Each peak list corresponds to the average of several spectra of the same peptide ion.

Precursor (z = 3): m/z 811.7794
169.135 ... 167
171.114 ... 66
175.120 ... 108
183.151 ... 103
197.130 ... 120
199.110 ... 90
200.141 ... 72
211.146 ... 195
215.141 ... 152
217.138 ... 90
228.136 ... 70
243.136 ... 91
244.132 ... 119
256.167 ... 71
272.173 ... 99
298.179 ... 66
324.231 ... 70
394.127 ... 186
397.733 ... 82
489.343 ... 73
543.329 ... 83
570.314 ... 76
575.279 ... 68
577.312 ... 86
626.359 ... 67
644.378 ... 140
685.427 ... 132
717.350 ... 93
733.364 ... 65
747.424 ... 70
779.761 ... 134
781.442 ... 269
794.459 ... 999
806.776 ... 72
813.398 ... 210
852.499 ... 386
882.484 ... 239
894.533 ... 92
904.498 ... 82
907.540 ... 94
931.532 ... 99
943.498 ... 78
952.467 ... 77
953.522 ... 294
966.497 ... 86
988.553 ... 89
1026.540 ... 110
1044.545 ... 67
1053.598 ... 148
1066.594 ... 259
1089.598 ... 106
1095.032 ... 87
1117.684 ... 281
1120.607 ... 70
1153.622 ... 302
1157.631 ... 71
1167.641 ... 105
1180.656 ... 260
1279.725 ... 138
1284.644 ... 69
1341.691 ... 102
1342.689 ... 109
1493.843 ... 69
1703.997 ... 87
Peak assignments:
| m/z | ion |
|---|---|
| 794.459 | b8-NH3 |
| 1153.622 | y10 |
| 781.442 | y6 |
| 1066.594 | y9 |
| 1053.598 | b10 |
| 1089.598 | y19++ |
| 1167.641 | b11 |
| 907.540 | b9-NH3 |
| 894.533 | y7 |
| 577.312 | y10++ |
| 904.498 | y16++ |
| 397.733 | b8-NH3++ |
| 489.343 | y4 |
| 256.167 | b3 |
| 626.359 | b6 |
Suggested sequence: AALEQLKGLENLSGDLYEKITK
Certainty: 0.90
Modifications: none
Molecular formula: C108H181N27O36
Calculated monoisotopic mass: 2432.3163 Da
Share of listed intensity explained: 33%
Bond coverage: 9 of 21
Protein match: Aminopeptidase N (pepN, P04825)
Residues: 846-867
Taxon: Escherichia coli
Residues the ladder does not order: A1-L3, E4-L6, K7-E10, G14-D15, Y17-E18, K19-K22

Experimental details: Origin (species): Escherichia coli. Fragmentation type: HCD.